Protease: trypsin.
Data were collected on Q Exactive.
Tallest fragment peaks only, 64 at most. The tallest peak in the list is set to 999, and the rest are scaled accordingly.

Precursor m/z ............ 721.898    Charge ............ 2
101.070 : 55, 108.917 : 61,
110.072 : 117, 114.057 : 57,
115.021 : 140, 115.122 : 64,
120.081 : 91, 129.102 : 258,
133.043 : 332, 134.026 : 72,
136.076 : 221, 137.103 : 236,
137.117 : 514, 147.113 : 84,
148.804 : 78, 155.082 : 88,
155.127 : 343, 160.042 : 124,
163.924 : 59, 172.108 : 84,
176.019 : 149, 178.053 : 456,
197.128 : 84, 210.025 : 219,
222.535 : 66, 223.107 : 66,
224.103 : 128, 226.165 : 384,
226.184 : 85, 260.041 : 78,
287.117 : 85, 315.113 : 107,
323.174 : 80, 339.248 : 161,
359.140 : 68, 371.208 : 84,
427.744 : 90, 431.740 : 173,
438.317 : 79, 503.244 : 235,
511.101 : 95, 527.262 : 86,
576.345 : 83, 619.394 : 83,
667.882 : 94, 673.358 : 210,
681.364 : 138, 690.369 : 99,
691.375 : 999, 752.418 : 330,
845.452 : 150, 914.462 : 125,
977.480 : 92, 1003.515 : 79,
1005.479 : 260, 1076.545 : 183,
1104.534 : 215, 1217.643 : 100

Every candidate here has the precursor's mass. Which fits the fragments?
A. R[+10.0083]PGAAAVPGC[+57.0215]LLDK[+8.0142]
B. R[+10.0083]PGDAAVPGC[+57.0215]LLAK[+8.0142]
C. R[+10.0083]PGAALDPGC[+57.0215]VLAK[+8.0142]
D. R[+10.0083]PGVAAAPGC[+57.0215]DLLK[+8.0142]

Best fit: C

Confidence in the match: near certain
Annotation: 155.127 (y1), 226.165 (y2), 339.248 (y3), 438.317 (y4), 752.418 (y7), 576.345 (b6), 691.375 (b7), 845.452 (b9), 1005.479 (b10), 503.244 (b10++), 1104.534 (b11), 1217.643 (b12), 137.117 (y1-H2O), 673.358 (b7-H2O), 977.480 (a10), 315.113 (internal PGC[+57.0215]), 527.262 (internal PGC[+57.0215]VL), 133.043 (imm(C(cam)))